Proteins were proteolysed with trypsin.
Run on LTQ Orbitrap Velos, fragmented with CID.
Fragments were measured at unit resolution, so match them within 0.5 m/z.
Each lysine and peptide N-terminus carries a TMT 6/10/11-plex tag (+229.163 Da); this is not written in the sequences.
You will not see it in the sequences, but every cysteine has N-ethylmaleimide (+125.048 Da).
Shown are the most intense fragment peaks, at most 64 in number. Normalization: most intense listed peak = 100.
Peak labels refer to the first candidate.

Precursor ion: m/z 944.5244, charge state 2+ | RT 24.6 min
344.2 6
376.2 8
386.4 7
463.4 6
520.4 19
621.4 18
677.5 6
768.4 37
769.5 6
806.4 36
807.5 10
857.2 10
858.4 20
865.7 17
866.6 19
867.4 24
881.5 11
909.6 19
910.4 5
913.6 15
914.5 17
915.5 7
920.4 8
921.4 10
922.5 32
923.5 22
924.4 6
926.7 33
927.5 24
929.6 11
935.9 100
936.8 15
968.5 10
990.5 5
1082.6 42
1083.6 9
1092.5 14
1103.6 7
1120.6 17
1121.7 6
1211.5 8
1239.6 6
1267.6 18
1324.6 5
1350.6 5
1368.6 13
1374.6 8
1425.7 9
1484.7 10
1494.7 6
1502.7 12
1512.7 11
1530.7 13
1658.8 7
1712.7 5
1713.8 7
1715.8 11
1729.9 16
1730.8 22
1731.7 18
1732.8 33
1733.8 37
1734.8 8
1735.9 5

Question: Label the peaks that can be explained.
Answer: 376.2 = y1+, 463.4 = y2+, 520.4 = y3+, 621.4 = y4+, 768.4 = y5+, 881.5 = y6+, 968.5 = y7+, 1082.6 = y8+, 1374.6 = y10+, 1502.7 = y11+, 386.4 = b1+, 677.5 = b3+, 806.4 = b4+, 920.4 = b5+, 1120.6 = b7+, 1267.6 = b8+, 1368.6 = b9+, 1425.7 = b10+, 1512.7 = b11+, 990.5 = b6-NH3+, 1103.6 = b7-NH3+, 1350.6 = b9-H2O+, 1494.7 = b11-H2O+, 1239.6 = a8+, 1484.7 = y11-H2O+ or a11+, 935.9 = p-H2O++, 769.5 = y5+ iso1, 807.5 = b4+ iso1, 1083.6 = y8+ iso1, 1121.7 = b7+ iso1

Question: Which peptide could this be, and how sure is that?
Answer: RQYENSIFTGSK
Reliability: very high
Other contenders: none